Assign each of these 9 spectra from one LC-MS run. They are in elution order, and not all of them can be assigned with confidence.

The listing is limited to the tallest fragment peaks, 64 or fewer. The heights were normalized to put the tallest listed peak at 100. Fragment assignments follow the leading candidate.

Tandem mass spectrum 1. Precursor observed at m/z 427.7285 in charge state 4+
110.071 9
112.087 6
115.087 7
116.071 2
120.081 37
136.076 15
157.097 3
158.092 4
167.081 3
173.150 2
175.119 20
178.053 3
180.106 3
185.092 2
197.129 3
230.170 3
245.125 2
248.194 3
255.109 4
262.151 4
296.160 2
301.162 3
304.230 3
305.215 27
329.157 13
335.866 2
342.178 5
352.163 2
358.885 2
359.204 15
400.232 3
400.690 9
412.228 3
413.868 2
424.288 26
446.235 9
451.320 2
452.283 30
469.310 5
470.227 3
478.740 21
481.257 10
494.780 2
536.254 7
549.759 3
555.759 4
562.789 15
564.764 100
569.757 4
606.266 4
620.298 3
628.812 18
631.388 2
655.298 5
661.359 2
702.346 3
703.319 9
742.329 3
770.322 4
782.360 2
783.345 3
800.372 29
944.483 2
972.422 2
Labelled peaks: y1 = 175.119 | y2 = 262.151 | y3 = 359.204 | y3²⁺ = 180.106 | y4 = 446.235 | y5 = 606.266 | y6 = 703.319 | y6²⁺ = 352.163 | y7 = 800.372 | y7²⁺ = 400.690 | y8²⁺ = 478.740 | y9²⁺ = 536.254 | y10²⁺ = 564.764 | b6³⁺ = 335.866 | y1-NH3 = 158.092 | y2-NH3 = 245.125 | y3-NH3 = 342.178 | y7-H2O = 782.360 | y7-NH3 = 783.345 | y8-NH3²⁺ = 470.227 | y10-H2O²⁺ = 555.759 | b6-NH3²⁺ = 494.780 | int(SP-CO) = 157.097 | int(SP-H2O) = 167.081 | int(SP) = 185.092 | int(GDR) = 329.157 | immonium R-NH3 = 112.087 | immonium F = 120.081 | tag ion = 305.215
Proposed peptides:
  FK[TMTpro]GDRPPC[Carbamidomethyl]SPSR | secure, 99%
Error: +0.1 ppm; Bond coverage: 10 of 11; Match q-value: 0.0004; Protein's organism: Mus musculus; Order taken from the database: F1-K2

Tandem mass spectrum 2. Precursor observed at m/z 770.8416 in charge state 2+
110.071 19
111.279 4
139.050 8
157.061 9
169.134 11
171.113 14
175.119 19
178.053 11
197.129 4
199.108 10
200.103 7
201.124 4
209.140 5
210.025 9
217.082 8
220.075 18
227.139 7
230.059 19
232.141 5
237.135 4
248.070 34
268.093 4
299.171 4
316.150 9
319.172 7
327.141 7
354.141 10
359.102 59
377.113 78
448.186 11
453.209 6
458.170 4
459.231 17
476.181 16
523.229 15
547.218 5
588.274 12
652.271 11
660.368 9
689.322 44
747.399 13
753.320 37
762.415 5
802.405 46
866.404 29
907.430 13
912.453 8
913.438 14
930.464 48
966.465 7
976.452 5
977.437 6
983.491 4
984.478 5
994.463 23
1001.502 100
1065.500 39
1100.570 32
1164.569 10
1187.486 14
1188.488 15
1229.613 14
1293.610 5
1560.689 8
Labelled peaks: y1 = 175.119 | y2 = 232.141 | y3 = 319.172 | y5 = 523.229 | y6 = 652.271 | y7 = 753.320 | y8 = 866.404 | y9 = 994.463 | y10 = 1065.500 | y11 = 1164.569 | y12 = 1293.610 | b2 = 248.070 | b3 = 377.113 | b4 = 476.181 | b5 = 547.218 | y5-CH4SO = 459.231 | y6-CH4SO = 588.274 | y7-CH4SO = 689.322 | y8-CH4SO = 802.405 | y9-CH4SO = 930.464 | y9-H2O = 976.452 | y9-NH3 = 977.437 | y10-CH4SO = 1001.502 | y11-CH4SO = 1100.570 | y12-CH4SO = 1229.613 | b2-H2O = 230.059 | b3-H2O = 359.102 | b4-H2O = 458.170 | a2 = 220.075 | a4 = 448.186 | int(VA) = 171.113 | int(AQ) = 200.103 | int(SE) = 217.082 | int(VAQ) = 299.171 | int(SEV) = 316.150
Proposed peptides:
  C[Carbamidomethyl]SEVAQLTEGM[Oxidation]SGR | secure, 99%
Error: +1.9 ppm; Bond coverage: 11 of 13; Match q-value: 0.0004; Protein's organism: Mus musculus; Order taken from the database: C1-S2, G10-M11

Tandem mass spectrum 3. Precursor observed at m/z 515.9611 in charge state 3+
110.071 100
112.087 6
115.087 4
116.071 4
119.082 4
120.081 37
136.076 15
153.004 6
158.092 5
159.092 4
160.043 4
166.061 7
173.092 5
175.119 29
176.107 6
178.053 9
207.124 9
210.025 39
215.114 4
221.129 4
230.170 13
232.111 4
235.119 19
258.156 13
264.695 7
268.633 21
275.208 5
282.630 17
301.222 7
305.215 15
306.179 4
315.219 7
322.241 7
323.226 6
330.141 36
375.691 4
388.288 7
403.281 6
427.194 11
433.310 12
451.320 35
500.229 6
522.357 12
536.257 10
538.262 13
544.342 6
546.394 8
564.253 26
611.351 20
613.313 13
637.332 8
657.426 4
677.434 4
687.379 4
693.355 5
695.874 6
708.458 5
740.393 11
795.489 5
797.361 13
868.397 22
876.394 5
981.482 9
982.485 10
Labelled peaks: y1 = 451.320 | y2 = 611.351 | y2²⁺ = 306.179 | y3 = 740.393 | b2 = 546.394 | b3 = 677.434 | y1-H2O = 433.310 | b2-H2O²⁺ = 264.695 | tag ion = 305.215
Proposed peptides:
  K[TMTpro]LMEEC[Carbamidomethyl]K[TMTpro] | uncertain, 60%
  [TMTpro]-KLMEEC[Carbamidomethyl]K[TMTpro] | outside chance, 10%
Localization is not certain.

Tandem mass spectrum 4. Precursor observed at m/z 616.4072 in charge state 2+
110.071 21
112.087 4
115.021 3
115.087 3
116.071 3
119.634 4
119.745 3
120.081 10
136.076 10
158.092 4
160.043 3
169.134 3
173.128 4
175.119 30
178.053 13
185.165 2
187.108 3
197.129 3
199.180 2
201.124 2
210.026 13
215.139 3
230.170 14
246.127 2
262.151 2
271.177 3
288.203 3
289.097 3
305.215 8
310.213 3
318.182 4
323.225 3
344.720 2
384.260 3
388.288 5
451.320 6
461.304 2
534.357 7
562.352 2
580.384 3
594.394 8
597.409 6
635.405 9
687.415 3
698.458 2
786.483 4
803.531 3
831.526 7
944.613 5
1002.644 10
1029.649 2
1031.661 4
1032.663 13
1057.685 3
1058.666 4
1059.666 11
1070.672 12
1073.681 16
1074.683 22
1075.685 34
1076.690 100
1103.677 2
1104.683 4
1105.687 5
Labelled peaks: y1 = 175.119 | y2 = 288.203 | y5 = 597.409 | y6 = 698.458 | b2 = 534.357 | b3 = 635.405 | b5 = 831.526 | b6 = 944.613 | b7 = 1057.685 | y1-NH3 = 158.092 | y2-NH3 = 271.177 | y3-NH3 = 384.260 | y5-NH3 = 580.384 | a5 = 803.531 | immonium R-NH3 = 112.087 | tag ion = 305.215
Proposed peptides:
  TK[TMTpro]TPVLIR | secure, 98%
Error: +1.1 ppm; Bond coverage: 5 of 7; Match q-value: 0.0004; Protein's organism: Mus musculus; Order taken from the database: T1-K2, P4-V5

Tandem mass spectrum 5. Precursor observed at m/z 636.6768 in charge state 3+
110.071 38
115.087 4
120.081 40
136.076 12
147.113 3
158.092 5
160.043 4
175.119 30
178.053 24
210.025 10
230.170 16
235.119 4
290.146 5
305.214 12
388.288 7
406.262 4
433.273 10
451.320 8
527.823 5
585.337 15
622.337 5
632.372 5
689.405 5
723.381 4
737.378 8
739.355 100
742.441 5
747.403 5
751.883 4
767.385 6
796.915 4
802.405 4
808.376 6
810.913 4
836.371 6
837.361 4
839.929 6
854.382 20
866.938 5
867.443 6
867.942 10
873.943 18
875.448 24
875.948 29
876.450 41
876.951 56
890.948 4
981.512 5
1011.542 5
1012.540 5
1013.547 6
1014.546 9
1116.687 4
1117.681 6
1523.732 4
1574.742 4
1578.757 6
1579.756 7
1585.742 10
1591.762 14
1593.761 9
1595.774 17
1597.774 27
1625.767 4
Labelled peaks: y1 = 175.119 | y6 = 739.355 | y7 = 854.382 | y10²⁺ = 751.883 | b1 = 406.262 | b3 = 622.337 | b4²⁺ = 527.823 | b5²⁺ = 585.337 | b8²⁺ = 737.378 | b9²⁺ = 810.913 | y1-NH3 = 158.092 | y7-H2O = 836.371 | y7-NH3 = 837.361 | b9-NH3²⁺ = 802.405 | immonium F = 120.081 | tag ion = 305.214
Proposed peptides:
  [TMTpro]-TSEK[TMTpro]N[Deamidated]GSC[Carbamidomethyl]FLR | secure, 99%
Error: +0.9 ppm; Bond coverage: 7 of 10; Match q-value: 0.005; Protein's organism: Mus musculus; Order taken from the database: S2-E3, G6-C8

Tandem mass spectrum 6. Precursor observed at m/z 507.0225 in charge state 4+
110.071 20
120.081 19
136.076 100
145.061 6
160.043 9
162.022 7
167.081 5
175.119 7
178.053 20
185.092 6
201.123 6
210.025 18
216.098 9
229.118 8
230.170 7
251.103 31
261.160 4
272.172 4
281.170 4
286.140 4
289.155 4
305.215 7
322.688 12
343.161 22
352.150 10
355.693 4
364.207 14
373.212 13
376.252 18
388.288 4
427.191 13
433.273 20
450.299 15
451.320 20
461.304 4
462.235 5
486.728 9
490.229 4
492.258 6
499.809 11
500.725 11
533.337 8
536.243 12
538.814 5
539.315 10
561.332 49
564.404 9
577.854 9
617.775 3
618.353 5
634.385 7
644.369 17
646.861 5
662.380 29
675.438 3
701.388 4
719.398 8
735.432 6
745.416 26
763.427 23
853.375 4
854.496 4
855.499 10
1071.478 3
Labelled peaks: y1 = 451.320 | y2 = 564.404 | b4³⁺ = 185.092 | b7 = 853.375 | b7²⁺ = 427.191 | b8²⁺ = 500.725 | b9 = 1071.478 | b9²⁺ = 536.243 | b10²⁺ = 617.775 | y3-NH3 = 675.438 | int(VGE) = 286.140 | int(AYVQ) = 462.235 | immonium H = 110.071 | immonium F = 120.081 | immonium Y = 136.076 | tag ion = 305.215
Proposed peptides:
  HRC[Carbamidomethyl]VGENFAYVQIK[TMTpro] | probable, 90%
Error: +1.1 ppm; Bond coverage: 7 of 13; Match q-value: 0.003; Protein's organism: Mus musculus; Order taken from the database: H1-V4, G5-N7, V11-Q12

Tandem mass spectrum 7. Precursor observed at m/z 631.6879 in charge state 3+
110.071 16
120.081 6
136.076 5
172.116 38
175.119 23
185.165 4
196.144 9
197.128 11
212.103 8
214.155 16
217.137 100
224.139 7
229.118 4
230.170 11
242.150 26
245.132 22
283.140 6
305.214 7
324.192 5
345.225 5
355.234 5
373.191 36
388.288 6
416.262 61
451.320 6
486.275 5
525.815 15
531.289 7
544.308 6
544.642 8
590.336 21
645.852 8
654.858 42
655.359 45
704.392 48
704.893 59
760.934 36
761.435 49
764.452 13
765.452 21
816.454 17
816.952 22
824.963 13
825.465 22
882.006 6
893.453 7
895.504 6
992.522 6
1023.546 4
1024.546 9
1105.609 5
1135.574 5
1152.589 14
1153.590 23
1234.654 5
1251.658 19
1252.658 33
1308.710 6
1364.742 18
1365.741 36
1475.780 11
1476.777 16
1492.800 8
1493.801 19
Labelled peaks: y1 = 175.119 | y3 = 345.225 | y4 = 416.262 | y5 = 531.289 | y7²⁺ = 525.815 | y8²⁺ = 590.336 | y9 = 1308.710 | y9²⁺ = 654.858 | y10²⁺ = 704.392 | y11²⁺ = 760.934 | y12²⁺ = 824.963 | b2 = 245.132 | b3 = 373.191 | b4 = 486.275 | y9-H2O²⁺ = 645.852 | y12-NH3²⁺ = 816.454 | a2 = 217.137 | int(LQ-CO) = 214.155 | int(VE) = 229.118 | int(LQ) = 242.150 | int(LQL) = 355.234 | tag ion = 305.214 | y9²⁺ M+1 = 655.359 | y10²⁺ M+1 = 704.893 | y11²⁺ M+1 = 761.435 | y12-NH3²⁺ M+1 = 816.952 | y12²⁺ M+1 = 825.465
Proposed peptides:
  MLQLVEESK[TMTpro]DAGIR | secure, 99%
Error: +3.0 ppm; Bond coverage: 10 of 13; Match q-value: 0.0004; Protein's organism: Mus musculus; Order taken from the database: M1-L2, S8-K9, G12-I13

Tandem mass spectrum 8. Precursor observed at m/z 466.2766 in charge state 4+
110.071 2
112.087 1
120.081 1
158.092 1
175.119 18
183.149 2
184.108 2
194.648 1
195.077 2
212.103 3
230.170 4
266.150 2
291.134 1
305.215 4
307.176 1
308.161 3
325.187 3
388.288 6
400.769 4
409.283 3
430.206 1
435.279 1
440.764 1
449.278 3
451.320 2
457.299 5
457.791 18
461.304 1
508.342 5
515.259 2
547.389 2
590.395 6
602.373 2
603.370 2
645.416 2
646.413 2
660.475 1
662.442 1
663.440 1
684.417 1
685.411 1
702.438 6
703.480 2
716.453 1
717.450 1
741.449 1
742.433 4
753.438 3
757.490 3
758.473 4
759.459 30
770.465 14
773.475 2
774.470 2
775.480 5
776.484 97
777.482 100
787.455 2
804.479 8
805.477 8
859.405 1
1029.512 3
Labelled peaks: y1 = 451.320 | y2 = 508.342 | b7 = 859.405 | b7²⁺ = 430.206 | b9 = 1029.512 | b9²⁺ = 515.259 | immonium H = 110.071 | tag ion = 305.215
Proposed peptides:
  NLHHEVELGVLLGK[TMTpro] | uncertain, 60%

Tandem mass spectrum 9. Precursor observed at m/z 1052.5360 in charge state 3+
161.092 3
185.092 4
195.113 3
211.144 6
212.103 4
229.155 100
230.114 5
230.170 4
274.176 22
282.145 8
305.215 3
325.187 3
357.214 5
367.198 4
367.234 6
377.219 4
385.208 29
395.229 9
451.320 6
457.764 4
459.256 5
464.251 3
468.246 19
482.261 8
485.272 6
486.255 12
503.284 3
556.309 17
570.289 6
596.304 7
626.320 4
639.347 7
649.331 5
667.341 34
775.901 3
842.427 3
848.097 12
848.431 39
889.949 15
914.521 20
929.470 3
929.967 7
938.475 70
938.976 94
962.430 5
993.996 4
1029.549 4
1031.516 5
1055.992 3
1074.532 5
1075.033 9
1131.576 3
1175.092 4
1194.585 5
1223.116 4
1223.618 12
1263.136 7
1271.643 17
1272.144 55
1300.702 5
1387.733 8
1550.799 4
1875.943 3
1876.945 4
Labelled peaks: b15²⁺ = 889.949 | b16 = 1875.943 | b16²⁺ = 938.475 | b16-H2O²⁺ = 929.470 | b16-NH3²⁺ = 929.967 | tag ion = 305.215 | b16²⁺ M+1 = 938.976 | b16 M+1 = 1876.945
Proposed peptides:
  [TMTpro]-AHVDGGQRGPGGQQEPDWHRAGATIPR with an M+1 precursor | uncertain, 45%

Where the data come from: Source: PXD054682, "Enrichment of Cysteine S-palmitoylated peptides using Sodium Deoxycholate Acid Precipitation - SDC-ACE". The study covers Acyrthosiphon pisum and Mus musculus. Sample details: material: tissue membrane protein fraction (pooled TMT mix of six tissues); tmt channels: kidney, heart, brain, liver, brown adipose tissue, white adipose tissue (2 replicates each), tissue mixture; extract: SDC-ACE enriched de-palmitoylated peptides; method: TMTpro labelling, high pH RP fractionation, Orbitrap Exploris 480, HCD; fraction: high pH fraction 05. Enzymatic digestion was performed using trypsin. The method of fragmentation was HCD.